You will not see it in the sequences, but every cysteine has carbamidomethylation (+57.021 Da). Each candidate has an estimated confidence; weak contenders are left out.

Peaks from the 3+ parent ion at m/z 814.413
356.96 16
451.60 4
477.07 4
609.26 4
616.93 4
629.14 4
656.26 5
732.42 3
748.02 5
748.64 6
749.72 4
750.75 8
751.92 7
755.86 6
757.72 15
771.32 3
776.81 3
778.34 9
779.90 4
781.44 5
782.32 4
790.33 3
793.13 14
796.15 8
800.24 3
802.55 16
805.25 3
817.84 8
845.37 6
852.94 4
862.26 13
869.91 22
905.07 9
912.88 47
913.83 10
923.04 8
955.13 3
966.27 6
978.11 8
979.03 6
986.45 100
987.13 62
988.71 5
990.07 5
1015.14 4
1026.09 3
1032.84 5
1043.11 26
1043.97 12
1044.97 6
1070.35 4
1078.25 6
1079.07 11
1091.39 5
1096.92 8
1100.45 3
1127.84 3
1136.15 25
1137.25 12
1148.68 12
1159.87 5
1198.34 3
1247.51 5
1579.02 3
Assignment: GIDALFSNFEDIEKIDEKTEK - 0.99
Elemental formula: C108H169N25O39
Monoisotopic mass: 2440.2010 Da
Explained intensity: 42%
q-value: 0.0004
Source protein: Chromosome segregation DNA-binding protein (C8U37_11311, A0A2T5IIF8)
Neutral mass: 2440.217 Da
Stretches of unproven order: G1-I2, D3-A4, N8-D11, I12-K14, I15-K21
What each peak is: 986.45 y16^2+; 912.88 y15^2+; 1043.11 y17^2+; 1136.15 y19^2+; 869.91 y14^2+; 356.96 b4; 757.72 y19^3+; 862.26 y7; 845.37 y7-17; 616.93 y10^2+; 732.42 y6-17

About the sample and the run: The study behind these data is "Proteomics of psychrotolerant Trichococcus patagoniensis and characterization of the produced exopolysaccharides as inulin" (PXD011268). Origin (species): Trichococcus patagoniensis. The study examines cold adaptation in the psychrotolerant bacterium Trichococcus patagoniensis, which grows best at 30 °C but can grow below 0 °C and produces exopolysaccharide in the cold. Proteomes of cells grown at 0 °C and 30 °C were compared in quadruplicate cultures. Each sample was split into 4 gel slices, and the exopolysaccharide was characterised. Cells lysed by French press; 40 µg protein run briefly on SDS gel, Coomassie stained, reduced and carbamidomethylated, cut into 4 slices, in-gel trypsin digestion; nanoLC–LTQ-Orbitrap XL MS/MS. Digestion: trypsin. Fragmentation = CID. Fragment m/z values are accurate only to about 0.5.